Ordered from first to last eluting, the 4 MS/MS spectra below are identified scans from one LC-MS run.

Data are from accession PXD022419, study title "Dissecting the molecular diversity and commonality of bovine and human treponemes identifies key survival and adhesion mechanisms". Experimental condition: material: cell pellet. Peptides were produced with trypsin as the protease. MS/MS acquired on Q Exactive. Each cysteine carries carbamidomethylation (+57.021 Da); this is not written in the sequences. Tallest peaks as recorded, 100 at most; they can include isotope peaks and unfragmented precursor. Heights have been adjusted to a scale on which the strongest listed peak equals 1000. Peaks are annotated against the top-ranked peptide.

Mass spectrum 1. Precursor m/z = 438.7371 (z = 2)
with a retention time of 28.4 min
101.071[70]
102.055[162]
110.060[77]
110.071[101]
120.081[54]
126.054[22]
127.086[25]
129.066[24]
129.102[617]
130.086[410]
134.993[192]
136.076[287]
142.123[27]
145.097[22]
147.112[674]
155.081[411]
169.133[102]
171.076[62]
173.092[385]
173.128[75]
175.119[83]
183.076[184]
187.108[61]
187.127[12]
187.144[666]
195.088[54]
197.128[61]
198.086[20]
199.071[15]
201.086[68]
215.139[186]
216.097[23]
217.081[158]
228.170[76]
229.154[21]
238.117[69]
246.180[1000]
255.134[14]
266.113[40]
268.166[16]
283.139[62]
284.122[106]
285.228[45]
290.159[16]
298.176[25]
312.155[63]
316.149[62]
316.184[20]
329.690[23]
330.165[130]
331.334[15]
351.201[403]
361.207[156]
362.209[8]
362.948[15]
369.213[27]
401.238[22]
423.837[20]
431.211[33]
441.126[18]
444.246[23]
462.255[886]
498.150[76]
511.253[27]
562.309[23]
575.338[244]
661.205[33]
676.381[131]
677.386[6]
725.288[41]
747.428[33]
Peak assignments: 102.055 -> a1 | 129.102 -> y1-H2O | 130.086 -> y1-NH3 | 147.112 -> y1 | 173.092 -> a2 | 183.076 -> b2-H2O | 187.144 -> int TI-CO | 197.128 -> int TI-H2O | 199.071 -> int TD-H2O | 201.086 -> b2 | 215.139 -> int TI | 217.081 -> int TD | 228.170 -> y2-H2O | 229.154 -> y2-NH3 | 246.180 -> y2 | 284.122 -> b3-H2O | 298.176 -> int TIT-H2O | 312.155 -> int ITD-H2O | 316.149 -> int TDV | 316.184 -> int TIT | 329.690 -> y6-H2O²⁺ | 330.165 -> int ITD | 361.207 -> y3 | 362.209 -> y3 13C | 431.211 -> int TITD | 444.246 -> y4-H2O | 462.255 -> y4 | 575.338 -> y5 | 676.381 -> y6 | 677.386 -> y6 13C | 747.428 -> y7
Top candidate: EATITDVK (high, 99%)
Source protein: DNA topoisomerase 1 (topA, A0AA87NPK7)
Order not shown by the fragments: none

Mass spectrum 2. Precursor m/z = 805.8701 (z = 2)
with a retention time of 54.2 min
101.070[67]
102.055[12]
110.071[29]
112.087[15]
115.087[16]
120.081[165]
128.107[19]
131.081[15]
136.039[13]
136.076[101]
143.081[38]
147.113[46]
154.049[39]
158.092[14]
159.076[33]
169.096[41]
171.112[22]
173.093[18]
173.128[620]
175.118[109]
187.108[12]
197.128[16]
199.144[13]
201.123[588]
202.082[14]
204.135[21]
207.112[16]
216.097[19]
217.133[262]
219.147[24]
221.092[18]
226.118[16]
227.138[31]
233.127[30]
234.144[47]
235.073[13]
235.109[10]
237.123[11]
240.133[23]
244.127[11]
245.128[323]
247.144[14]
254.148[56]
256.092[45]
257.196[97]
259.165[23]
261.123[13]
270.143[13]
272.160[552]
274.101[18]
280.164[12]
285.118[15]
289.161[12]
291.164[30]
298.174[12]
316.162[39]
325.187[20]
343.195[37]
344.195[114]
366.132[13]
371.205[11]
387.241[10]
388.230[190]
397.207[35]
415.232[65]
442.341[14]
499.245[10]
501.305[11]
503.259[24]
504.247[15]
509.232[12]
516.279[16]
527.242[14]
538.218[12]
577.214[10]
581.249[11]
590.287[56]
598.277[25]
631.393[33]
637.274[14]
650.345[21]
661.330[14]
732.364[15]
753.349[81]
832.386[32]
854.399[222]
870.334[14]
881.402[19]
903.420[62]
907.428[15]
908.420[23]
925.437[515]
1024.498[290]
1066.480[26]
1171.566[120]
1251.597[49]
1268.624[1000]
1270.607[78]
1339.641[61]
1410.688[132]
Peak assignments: 120.081 -> F immonium | 131.081 -> a2 | 136.076 -> Y immonium | 147.113 -> y1 | 159.076 -> b2 | 234.144 -> y2 | 256.092 -> b3-H2O | 274.101 -> b3 | 397.207 -> y3 | 527.242 -> b6-H2O | 581.249 -> y5-NH3 | 590.287 -> y10²⁺ | 598.277 -> y5 | 832.386 -> y7 | 903.420 -> y8 | 1066.480 -> y9
Top candidate: GTDGTLYASFSNYSK (fairly high, 90%)
Source protein: Uncharacterized protein (HMPREF9195_01374, A0AA87TEP2)
Order not shown by the fragments: G1-T2, G4-T5, S9-F10, S11-N12
Likely co-fragmented peptide: TVAAPFVATYSDVNR (2+, m/z 805.91): 175.118 -> y1 | 201.123 -> b2 | 272.160 -> b3 | 289.161 -> y2 | 343.195 -> b4 | 388.230 -> y3 | 503.259 -> y4 | 753.349 -> y6 | 854.399 -> y7 | 925.437 -> y8 | 1024.498 -> y9 | 1171.566 -> y10 | 1268.624 -> y11 | 1410.688 -> y13

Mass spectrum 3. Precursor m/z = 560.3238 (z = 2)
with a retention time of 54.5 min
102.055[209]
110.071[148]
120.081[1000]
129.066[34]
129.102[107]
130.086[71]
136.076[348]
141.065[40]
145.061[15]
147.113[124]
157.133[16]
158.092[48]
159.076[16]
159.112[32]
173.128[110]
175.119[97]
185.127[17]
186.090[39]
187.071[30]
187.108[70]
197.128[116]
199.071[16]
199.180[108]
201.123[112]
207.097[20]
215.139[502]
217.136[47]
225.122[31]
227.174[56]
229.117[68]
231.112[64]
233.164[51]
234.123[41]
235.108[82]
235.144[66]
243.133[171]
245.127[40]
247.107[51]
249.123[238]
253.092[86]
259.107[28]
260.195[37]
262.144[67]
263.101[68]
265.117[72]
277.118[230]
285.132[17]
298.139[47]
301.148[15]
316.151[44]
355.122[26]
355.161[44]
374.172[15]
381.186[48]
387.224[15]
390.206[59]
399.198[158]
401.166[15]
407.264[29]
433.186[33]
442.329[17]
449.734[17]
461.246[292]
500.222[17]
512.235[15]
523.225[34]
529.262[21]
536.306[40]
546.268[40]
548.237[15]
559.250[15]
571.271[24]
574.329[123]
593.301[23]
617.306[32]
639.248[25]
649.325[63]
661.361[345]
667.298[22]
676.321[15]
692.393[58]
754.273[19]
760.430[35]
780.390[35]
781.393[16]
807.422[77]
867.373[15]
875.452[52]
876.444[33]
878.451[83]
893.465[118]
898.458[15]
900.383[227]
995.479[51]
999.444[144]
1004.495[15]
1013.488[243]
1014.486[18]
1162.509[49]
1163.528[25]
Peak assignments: 102.055 -> E immonium | 136.076 -> Y immonium | 158.092 -> y1-NH3 | 175.119 -> y1 | 199.180 -> a2 | 227.174 -> b2 | 667.298 -> y5 | 780.390 -> y6 | 781.393 -> y6 13C | 875.452 -> y7-H2O | 876.444 -> y7-NH3 | 893.465 -> y7
Top candidate: IIILEAEYR (fairly high, 90%)
Source protein: Bacterial repeat domain-containing protein (HMPREF9195_01667, A0AA87TEN6)
Order not shown by the fragments: E5-Y8
Likely co-fragmented peptide: VESVNFEDVSIAQSR (3+, m/z 560.61): 229.117 -> b2 | 316.151 -> b3 | 390.206 -> y3 | 461.246 -> y4 | 529.262 -> b5 | 574.329 -> y5 | 661.361 -> y6 | 760.430 -> y7 | 1004.495 -> y9

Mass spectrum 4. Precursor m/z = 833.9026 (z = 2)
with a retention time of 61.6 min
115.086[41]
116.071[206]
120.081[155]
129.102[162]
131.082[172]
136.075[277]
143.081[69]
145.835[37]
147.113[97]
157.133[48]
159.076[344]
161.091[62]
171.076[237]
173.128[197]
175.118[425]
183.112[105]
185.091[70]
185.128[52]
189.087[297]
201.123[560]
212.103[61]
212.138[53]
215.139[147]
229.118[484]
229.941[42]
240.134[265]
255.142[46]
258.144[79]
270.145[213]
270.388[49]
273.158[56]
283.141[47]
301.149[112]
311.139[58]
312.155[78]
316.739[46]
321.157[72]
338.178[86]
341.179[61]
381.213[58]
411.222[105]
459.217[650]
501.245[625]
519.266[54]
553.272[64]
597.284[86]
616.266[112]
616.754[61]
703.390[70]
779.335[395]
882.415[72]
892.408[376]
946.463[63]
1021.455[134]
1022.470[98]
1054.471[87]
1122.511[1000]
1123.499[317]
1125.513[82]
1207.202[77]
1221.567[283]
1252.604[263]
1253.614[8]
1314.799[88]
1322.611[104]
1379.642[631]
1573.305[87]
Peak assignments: 131.082 -> int GT-CO | 136.075 -> Y immonium | 159.076 -> int GT | 161.091 -> a2 | 171.076 -> b2-H2O | 173.128 -> int TV-CO | 175.118 -> y1 | 183.112 -> int TV-H2O | 189.087 -> b2 | 201.123 -> int TV | 240.134 -> int TVG-H2O | 258.144 -> int TVG | 270.145 -> b3-H2O | 321.157 -> y2-NH3 | 338.178 -> y2 | 501.245 -> y3 | 616.266 -> y4 | 779.335 -> y5 | 892.408 -> y6 | 1021.455 -> y7 | 1122.511 -> y8 | 1221.567 -> y9 | 1322.611 -> y10 | 1379.642 -> y11
Top candidate: STVGTVTEIYDYYR (high, 99%)
Order not shown by the fragments: S1-T2